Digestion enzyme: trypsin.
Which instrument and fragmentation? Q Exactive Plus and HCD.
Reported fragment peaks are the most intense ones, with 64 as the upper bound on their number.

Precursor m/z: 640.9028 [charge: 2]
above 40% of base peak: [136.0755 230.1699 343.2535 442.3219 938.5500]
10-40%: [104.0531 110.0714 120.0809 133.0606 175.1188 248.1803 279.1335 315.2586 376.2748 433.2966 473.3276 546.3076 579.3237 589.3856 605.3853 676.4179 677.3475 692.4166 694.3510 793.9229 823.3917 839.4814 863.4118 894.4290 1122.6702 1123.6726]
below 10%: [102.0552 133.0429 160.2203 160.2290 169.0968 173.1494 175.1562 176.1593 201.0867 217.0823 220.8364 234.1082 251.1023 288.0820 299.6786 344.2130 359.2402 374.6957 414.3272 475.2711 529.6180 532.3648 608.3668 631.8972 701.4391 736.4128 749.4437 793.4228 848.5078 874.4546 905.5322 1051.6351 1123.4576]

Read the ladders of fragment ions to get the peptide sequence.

A neutral mass of 1279.791 Da follows from the precursor at m/z 640.9028 with charge 2+.

In the y series, reading runs from the C-terminus and begins at water plus a proton (19.018):
y1 376.2748: +357.2570 = K(+229.16)
y2 433.2966: +57.0218 = G
y3 532.3648: +99.0682 = V
y4 589.3856: +57.0208 = G
y5 676.4179: +87.0323 = S
y6 839.4814: +163.0635 = Y
y7 938.5500: +99.0686 = V
From the final y ion to the full peptide (MH+): 342.25 = L/I with the terminal +229.16

The b series goes from the N-terminus, and its starting value is a proton (1.007):
b1 343.2535: +342.2462 = L/I with the terminal +229.16
b2 442.3219: +99.0684 = V
b3 605.3853: +163.0634 = Y
b4 692.4166: +87.0313 = S
b5 749.4437: +57.0271 = G
b6 848.5078: +99.0641 = V
b7 905.5322: +57.0244 = G
(MH+ - H2O) less the final b ion: 357.26 = K(+229.16)

Peptide matched to the spectrum: (+229.16)-IVYSGVGK(+229.16), computed mass 1279.791 Da. Caveat: nothing in these steps tells L from I.

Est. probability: 0.99
Peaks accounted for: 230.17 cleaved tag, 136.08 Y immonium, 343.25 b1, 442.32 b2, 938.55 y7, 839.48 y6, 376.27 y1, 315.26 a1, 676.42 y5, 433.30 y2, 605.39 b3, 589.39 y4, 692.42 b4, 532.36 y3, 848.51 b6, 631.90 prec-H2O++, 749.44 b5, 251.10 YS internal, 414.33 a2, 905.53 b7